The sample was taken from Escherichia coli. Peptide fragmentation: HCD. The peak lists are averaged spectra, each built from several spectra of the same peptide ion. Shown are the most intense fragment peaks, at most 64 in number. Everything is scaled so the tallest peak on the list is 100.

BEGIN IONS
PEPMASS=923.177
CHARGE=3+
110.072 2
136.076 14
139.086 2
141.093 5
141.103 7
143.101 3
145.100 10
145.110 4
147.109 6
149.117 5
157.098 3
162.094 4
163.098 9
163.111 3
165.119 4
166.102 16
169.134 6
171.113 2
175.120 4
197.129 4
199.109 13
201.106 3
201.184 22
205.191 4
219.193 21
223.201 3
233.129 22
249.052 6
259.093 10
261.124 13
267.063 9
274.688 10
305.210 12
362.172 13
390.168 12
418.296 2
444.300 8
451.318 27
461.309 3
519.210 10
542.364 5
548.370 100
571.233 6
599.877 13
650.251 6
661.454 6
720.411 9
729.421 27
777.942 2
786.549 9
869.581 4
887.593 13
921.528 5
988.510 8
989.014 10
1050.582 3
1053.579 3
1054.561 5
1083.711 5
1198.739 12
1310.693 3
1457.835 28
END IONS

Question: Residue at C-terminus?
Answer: K, that is, lysine.

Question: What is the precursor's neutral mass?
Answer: 2766.509 Da, from (m/z − 1.00728) × 3.

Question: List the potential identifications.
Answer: [iTRAQ8plex]-RLVITPVDGSDPYEEMIPK[iTRAQ8plex]
Estimated probability: 0.99

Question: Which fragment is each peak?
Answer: Imm-Y (136.076); internal-PV-CO (169.134); internal-TP-CO (171.113); internal-PV (197.129); internal-TP (199.109); internal-PY-CO (233.129); internal-EE (259.093); internal-PY (261.124); y2^2+ (274.688); tag ion (305.210); internal-PYE (390.168); b5^2+ (444.300); y1 (451.318); b1 (461.309); internal-PYEE (519.210); b7^2+ (542.364); y2 (548.370); internal-PVDGSD (571.233); b8^2+ (599.877); internal-PYEEM (650.251); y3 (661.454); b11-H2O^2+ (720.411); b11^2+ (729.421); b12^2+ (777.942); b4 (786.549); b5-H2O (869.581); b5 (887.593); y5 (921.528); b15^2+ (988.510); b15^2+ isotope (989.014); y6 (1050.582); b7 (1083.711); b8 (1198.739); y8 (1310.693); b11 (1457.835)

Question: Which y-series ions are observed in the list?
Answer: y1, y2, y3, y5, y6 and y8.